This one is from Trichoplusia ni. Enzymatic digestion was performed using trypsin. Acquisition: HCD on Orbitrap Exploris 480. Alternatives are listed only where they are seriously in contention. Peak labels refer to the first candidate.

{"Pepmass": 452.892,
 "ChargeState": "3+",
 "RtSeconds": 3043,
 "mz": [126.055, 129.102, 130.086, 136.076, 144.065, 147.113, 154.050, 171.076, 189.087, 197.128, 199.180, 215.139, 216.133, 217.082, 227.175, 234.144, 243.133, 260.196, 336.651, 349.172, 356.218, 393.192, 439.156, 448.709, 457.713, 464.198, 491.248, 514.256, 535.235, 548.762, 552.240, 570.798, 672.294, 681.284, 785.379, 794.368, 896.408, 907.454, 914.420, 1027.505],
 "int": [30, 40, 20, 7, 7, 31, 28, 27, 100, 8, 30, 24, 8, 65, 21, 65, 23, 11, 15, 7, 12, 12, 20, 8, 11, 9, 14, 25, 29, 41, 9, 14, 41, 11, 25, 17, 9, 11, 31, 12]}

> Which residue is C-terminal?
Lysine, symbol K.

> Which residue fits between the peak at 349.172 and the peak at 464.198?
The distance between the peaks is 115.026, which fits the residue mass of aspartate (D), 115.027.

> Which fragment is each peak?
147.113 (y1) | 234.144 (y2) | 349.172 (y3) | 464.198 (y4) | 535.235 (y5) | 672.294 (y6) | 336.651 (y6^2) | 785.379 (y7) | 393.192 (y7^2) | 914.420 (y8) | 457.713 (y8^2) | 1027.505 (y9) | 514.256 (y9^2) | 570.798 (y10^2) | 217.082 (b2) | 129.102 (y1-H2O) | 130.086 (y1-NH3) | 216.133 (y2-H2O) | 896.408 (y8-H2O) | 448.709 (y8-H2O^2) | 189.087 (a2) | 199.180 (internal IL-CO) | 215.139 (internal EI-CO) | 227.175 (internal IL) | 243.133 (internal EI) | 356.218 (internal EIL) | 439.156 (internal HADD)

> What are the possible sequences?
SEILELHADDSK 0.99

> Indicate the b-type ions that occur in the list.
b2.